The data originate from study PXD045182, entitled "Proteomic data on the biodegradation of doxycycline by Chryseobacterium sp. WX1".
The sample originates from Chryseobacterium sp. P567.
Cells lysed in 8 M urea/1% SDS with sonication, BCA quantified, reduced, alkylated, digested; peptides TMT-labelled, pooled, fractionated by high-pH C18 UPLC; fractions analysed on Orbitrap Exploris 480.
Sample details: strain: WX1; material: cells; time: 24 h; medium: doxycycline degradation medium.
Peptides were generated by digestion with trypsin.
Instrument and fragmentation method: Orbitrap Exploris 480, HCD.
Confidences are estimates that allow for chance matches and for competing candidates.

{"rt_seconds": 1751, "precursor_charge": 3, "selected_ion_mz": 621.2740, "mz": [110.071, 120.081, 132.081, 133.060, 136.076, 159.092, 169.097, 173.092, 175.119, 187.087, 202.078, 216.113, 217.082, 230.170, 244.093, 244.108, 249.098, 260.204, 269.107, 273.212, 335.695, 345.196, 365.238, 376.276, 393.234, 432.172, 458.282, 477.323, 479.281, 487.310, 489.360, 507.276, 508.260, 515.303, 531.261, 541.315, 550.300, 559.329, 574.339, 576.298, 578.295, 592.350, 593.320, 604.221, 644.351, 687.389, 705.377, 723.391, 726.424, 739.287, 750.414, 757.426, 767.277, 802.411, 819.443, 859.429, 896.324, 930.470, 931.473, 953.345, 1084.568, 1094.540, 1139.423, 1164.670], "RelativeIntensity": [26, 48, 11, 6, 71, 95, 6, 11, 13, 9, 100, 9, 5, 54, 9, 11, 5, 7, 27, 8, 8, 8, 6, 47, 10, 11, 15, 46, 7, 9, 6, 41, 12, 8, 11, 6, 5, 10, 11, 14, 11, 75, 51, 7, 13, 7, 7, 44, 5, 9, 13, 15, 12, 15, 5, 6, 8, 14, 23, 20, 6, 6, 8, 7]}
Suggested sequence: MHYDGYEGWMDTK(tmt)
Posterior probability: 0.99
Modified residues: a TMT 6/10/11-plex tag on K13; Mass error: -0.7 ppm; Backbone bonds with an ion: 10 of 12; Neutral mass: 1860.800 Da; Order not shown by the fragments: M1-H2, D4-G5
Identified fragments:
110.071 → imm H
136.076 → imm Y
159.092 → imm W
216.113 → int. GW-CO
217.082 → int. DT
230.170 → cleaved tag
244.108 → int. GW
269.107 → b(2)+
376.276 → y(1)+
432.172 → b(3)+
477.323 → y(2)+
574.339 → y(3)-H2O+
592.350 → y(3)+
604.221 → b(5)+
705.377 → y(4)-H2O+
723.391 → y(4)+
739.287 → a(6)+
767.277 → b(6)+
896.324 → b(7)+
953.345 → b(8)+
1139.423 → b(9)+